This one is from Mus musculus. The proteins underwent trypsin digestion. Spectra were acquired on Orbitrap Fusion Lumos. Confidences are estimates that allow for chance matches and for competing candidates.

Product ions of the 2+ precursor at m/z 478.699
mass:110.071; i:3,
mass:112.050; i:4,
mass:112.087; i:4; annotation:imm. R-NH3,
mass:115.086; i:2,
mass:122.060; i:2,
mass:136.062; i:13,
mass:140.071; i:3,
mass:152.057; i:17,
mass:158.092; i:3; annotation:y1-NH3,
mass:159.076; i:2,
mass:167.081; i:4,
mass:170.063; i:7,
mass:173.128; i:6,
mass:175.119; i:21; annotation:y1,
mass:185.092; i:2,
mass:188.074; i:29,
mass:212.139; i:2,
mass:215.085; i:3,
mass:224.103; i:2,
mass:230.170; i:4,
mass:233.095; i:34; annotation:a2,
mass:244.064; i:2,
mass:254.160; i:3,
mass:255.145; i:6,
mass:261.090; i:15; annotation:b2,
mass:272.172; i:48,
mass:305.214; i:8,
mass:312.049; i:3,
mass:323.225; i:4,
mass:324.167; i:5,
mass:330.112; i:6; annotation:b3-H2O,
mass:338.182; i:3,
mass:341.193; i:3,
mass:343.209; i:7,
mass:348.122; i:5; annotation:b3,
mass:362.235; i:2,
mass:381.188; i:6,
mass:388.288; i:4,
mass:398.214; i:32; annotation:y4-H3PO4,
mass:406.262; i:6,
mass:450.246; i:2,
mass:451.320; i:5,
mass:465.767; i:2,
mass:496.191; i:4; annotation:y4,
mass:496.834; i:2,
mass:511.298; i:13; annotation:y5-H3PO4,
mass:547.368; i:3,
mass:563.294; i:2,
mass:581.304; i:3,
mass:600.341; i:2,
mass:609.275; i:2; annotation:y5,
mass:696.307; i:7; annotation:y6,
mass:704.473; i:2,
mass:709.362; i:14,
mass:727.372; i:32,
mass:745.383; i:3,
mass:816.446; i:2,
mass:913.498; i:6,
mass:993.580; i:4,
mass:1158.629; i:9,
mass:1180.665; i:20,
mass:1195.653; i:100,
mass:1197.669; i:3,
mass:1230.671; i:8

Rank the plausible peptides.
(ac)-MSSLPGS(ph)R (near certain)

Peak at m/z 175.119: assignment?
Peak m/z 175.119 -> y1: the last residue (R), charge 1+.